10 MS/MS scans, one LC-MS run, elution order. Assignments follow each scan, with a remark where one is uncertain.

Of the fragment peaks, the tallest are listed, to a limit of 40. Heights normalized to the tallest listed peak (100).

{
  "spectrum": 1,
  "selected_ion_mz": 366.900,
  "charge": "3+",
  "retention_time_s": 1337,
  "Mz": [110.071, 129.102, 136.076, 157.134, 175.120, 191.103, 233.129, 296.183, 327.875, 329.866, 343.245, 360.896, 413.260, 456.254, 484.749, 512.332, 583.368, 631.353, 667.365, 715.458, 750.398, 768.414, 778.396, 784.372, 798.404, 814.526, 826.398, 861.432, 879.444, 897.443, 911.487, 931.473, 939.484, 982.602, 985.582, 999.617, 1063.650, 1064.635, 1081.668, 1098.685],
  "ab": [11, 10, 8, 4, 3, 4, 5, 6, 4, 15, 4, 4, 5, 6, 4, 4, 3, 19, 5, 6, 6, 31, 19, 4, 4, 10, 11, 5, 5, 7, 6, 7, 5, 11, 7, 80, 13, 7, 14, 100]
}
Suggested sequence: QRVLATRVR 85% / QRELLRKR 5%
The evidence is split between these peptides.
Mods: none
Matched intensity: 27%
Cleavages seen: 4 of 8
Residues whose order the peaks leave open: Q1-R2, L4-R7
Explained peaks for the leading candidate: {"y1": 175.120, "prec-H2O(3+)": 360.896, "b7(2+)": 413.260, "y6": 715.458, "y7": 814.526, "prec": 1098.685}

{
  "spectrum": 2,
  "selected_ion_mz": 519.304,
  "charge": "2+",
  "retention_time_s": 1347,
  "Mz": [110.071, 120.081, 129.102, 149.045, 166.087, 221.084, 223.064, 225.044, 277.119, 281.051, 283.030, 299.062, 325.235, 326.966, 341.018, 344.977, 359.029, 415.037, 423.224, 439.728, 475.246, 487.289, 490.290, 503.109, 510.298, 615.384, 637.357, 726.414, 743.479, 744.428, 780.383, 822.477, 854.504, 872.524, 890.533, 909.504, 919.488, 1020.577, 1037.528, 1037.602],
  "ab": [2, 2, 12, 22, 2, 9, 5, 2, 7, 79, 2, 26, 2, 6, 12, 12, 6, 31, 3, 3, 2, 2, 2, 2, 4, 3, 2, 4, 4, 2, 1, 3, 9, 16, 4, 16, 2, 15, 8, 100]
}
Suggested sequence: KSGKTLKEF 99%
Mods: none
Matched intensity: 39%
Cleavages seen: 6 of 8
Residues whose order the peaks leave open: G3-K4, T5-L6
Explained peaks: {"F immonium": 120.081, "y1": 166.087, "y2-H2O": 277.119, "y3": 423.224, "prec-H2O(2+)": 510.298, "b6": 615.384, "y5": 637.357, "b7": 743.479, "y7": 822.477, "b8-H2O": 854.504, "b8": 872.524, "y8": 909.504, "prec": 1037.602}

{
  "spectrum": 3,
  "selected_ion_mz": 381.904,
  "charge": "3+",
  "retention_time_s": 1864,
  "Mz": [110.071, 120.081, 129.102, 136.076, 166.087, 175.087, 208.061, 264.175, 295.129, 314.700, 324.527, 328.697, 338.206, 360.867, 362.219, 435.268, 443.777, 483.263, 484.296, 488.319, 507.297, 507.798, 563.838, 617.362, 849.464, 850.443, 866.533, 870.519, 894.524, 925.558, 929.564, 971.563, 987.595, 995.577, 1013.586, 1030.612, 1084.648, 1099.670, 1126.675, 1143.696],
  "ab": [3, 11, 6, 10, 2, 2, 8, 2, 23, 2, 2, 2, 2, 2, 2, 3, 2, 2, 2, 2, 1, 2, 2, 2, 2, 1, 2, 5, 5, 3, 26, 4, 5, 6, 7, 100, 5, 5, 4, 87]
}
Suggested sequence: unassigned

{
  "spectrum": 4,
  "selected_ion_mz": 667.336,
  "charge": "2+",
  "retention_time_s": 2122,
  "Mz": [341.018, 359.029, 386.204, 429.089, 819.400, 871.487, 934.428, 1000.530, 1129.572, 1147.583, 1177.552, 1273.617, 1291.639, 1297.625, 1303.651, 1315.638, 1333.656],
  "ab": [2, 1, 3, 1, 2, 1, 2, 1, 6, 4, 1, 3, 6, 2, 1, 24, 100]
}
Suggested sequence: RSRDISREEW 90%
Mods: none
Matched intensity: 70%
Cleavages seen: 6 of 9
Residues whose order the peaks leave open: S2-R3, I5-R7
Explained peaks: {"y6": 819.400, "b7": 871.487, "y7": 934.428, "b8": 1000.530, "b9": 1129.572, "y9": 1177.552, "prec": 1333.656}

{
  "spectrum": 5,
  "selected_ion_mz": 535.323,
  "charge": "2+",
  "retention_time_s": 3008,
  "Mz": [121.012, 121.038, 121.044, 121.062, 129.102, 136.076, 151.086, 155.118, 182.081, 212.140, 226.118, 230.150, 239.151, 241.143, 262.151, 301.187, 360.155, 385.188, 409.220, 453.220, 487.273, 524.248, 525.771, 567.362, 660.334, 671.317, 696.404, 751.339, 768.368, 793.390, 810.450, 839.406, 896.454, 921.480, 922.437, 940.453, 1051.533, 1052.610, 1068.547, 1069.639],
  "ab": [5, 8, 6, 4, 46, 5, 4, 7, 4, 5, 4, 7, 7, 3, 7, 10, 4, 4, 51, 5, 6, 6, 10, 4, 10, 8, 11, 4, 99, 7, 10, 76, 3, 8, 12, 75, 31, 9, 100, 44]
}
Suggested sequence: SRPLLENKL 90%
Mods: none
Matched intensity: 9%
Cleavages seen: 3 of 8
Residues whose order the peaks leave open: S1-L5, K8-L9
Explained peaks: {"b5": 567.362, "b6": 696.404, "b7": 810.450, "prec": 1069.639}
Probable second peptide in the scan: KTAPFDSRF, charge 2, m/z 534.78; its peaks: b2 230.150, b3 301.187, y3 409.220, y4 524.248, b6 660.334, y5 671.317, y6 768.368, y7 839.406, y8 940.453

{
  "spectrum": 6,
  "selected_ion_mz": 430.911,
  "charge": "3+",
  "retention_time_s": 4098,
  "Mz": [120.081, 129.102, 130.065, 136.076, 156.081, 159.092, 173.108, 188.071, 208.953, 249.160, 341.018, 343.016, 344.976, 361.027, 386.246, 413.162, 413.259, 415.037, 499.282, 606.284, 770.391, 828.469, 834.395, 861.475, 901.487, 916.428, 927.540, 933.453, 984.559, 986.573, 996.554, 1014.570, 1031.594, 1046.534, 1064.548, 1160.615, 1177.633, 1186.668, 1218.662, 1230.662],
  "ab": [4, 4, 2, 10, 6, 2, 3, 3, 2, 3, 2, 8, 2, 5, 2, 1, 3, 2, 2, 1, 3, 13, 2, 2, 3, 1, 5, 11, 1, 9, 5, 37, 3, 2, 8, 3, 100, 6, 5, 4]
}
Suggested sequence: IYNERVRDLL 90%
Mods: none
Matched intensity: 57%
Cleavages seen: 4 of 9
Residues whose order the peaks leave open: N3-E4, R5-D8
Explained peaks: {"Y immonium": 136.076, "a2": 249.160, "y6(2+)": 386.246, "y4-NH3": 499.282, "y8-H2O": 996.554, "y8": 1014.570, "b8": 1046.534, "y9-NH3": 1160.615, "y9": 1177.633}

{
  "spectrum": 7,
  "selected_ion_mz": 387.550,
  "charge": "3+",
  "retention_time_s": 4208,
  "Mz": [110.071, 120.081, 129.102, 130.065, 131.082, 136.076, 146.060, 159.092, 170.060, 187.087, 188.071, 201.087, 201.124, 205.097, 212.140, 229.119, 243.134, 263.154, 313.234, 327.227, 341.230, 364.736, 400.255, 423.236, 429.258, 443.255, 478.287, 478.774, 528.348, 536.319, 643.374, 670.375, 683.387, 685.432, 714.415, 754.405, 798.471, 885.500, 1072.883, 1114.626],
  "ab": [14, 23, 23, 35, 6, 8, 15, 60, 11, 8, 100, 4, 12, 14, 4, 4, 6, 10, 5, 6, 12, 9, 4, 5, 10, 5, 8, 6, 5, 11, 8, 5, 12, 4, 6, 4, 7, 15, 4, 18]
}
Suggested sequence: ASKKLDLEAW 90%
Mods: none
Matched intensity: 24%
Cleavages seen: 4 of 9
Residues whose order the peaks leave open: A1-L5, L7-E8
Explained peaks: {"a2": 131.082, "W immonium": 159.092, "y1-H2O": 187.087, "y1": 205.097, "b8(2+)": 443.255, "b9(2+)": 478.774, "b5": 528.348, "b6": 643.374, "b8": 885.500}
Probable second peptide in the scan: RALHFLTRF, charge 3, m/z 387.56; its peaks: b3 341.230, y3 423.236, b4 478.287, y4 536.319, y5 683.387

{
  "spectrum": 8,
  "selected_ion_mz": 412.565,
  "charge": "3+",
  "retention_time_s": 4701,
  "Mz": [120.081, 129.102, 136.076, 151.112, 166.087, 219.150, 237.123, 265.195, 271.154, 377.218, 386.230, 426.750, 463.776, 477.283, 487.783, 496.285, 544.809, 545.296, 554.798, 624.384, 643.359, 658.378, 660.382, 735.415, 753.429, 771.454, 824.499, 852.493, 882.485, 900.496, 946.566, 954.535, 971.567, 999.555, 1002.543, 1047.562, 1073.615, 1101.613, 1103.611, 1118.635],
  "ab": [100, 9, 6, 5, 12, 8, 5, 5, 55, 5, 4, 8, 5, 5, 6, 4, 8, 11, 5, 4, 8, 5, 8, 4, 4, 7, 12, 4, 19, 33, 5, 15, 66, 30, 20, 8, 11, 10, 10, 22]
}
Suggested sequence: FPRELKEVFA 99%
Mods: none
Matched intensity: 51%
Cleavages seen: 6 of 9
Residues whose order the peaks leave open: R3-L5, F9-A10
Explained peaks: {"F immonium": 120.081, "y2": 237.123, "b6(2+)": 386.230, "y8(2+)": 496.285, "y9(2+)": 544.809, "int. PRELK": 624.384, "b5": 643.359, "int. PRELKE": 753.429, "b6": 771.454, "b7-H2O": 882.485, "b7": 900.496, "a8": 971.567, "b8": 999.555}

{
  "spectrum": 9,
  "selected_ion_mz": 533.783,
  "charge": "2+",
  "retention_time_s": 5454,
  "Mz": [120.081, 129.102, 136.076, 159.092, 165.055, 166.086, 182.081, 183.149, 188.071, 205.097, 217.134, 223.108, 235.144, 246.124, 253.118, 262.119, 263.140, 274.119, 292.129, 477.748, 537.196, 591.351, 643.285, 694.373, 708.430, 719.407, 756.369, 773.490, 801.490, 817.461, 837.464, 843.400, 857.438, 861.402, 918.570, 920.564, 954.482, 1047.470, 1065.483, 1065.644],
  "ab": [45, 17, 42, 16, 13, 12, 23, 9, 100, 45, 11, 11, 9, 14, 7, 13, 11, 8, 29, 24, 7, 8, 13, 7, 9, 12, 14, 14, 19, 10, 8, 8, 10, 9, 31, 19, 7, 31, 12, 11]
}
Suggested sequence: TTKFIVDGW 90%
Mods: none
Matched intensity: 17%
Cleavages seen: 3 of 8
Residues whose order the peaks leave open: T1-I5, V6-D7
Explained peaks: {"F immonium": 120.081, "W immonium": 159.092, "y1": 205.097, "y2": 262.119, "b5": 591.351}

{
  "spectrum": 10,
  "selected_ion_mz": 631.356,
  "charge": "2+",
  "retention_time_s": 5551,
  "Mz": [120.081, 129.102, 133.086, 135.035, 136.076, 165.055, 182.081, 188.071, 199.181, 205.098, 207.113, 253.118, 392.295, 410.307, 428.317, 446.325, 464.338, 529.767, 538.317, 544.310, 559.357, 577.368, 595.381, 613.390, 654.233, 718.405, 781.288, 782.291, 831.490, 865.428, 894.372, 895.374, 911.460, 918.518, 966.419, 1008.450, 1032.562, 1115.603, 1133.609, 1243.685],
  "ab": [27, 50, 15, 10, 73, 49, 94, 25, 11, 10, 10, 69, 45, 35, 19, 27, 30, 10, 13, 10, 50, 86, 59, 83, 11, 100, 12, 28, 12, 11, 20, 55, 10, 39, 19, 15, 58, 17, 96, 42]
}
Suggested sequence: KTNSLPLRFW 99%
Mods: none
Matched intensity: 25%
Cleavages seen: 6 of 9
Residues whose order the peaks leave open: P6-F9
Explained peaks: {"F immonium": 120.081, "y1": 205.098, "b5": 544.310, "y5": 718.405, "y6": 831.490, "y7": 918.518, "y8": 1032.562, "y9-H2O": 1115.603, "y9": 1133.609}

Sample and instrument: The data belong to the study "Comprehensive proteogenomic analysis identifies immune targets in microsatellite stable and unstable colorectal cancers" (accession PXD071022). Species of origin: Homo sapiens. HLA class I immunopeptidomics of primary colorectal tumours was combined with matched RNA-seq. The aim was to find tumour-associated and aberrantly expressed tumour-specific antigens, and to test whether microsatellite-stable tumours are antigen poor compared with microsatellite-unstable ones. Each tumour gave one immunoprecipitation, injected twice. Conditions of this sample: material: primary tumor tissue (colon); clinical group: colorectal adenocarcinoma; extract: HLA class I peptides (W6/32 immunoprecipitation). No protease digestion was performed before the peptides were measured. Recorded on Orbitrap Ascend.